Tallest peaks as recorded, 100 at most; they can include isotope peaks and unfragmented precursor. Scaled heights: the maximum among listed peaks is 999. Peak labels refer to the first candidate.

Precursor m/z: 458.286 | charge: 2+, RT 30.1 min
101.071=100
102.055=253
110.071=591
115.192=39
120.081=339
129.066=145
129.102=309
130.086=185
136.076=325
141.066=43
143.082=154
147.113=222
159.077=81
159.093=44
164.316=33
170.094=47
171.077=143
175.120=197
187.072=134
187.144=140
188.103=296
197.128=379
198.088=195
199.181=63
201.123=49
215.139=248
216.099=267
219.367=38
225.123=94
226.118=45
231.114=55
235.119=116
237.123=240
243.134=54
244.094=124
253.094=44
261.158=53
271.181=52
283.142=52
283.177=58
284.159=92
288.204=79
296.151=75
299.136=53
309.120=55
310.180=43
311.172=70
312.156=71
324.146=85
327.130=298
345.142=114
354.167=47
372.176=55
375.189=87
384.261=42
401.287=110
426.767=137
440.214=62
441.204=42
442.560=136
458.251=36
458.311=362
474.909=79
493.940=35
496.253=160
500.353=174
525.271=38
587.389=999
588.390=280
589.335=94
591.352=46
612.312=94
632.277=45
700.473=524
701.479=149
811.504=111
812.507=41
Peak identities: 175.120 is y1 +R, 288.204 is y2 +L, 401.287 is y3 +L, 500.353 is y4 +V, 587.389 is y5 +S, 700.473 is y6 +I, 216.099 is b2 +NT, 271.181 is y2-NH3, 384.261 is y3-NH3, 198.088 is b2-H2O, 311.172 is b3-H2O, 312.156 is b3-NH3, 188.103 is a2, 588.390 is y5 13C, 701.479 is y6 13C
Candidates, best first:
1. NTISVLLR [0.99]
Modifications: none
Monoisotopic mass: 914.5549 Da
Matched intensity: 32%
Bond coverage: 6 of 7
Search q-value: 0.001
Order not shown by the fragments: N1-T2

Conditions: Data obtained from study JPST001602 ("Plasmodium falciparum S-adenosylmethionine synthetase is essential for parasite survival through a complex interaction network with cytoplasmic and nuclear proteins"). Sample details: organism: Plasmodium falciparum; strain: NF54; extract: streptavidin pull-down of biotinylated proteins; method: nanoLC-MS/MS Orbitrap Exploris 480 DDA positive mode. The sample was digested using trypsin. The technique used to fragment the peptides was HCD.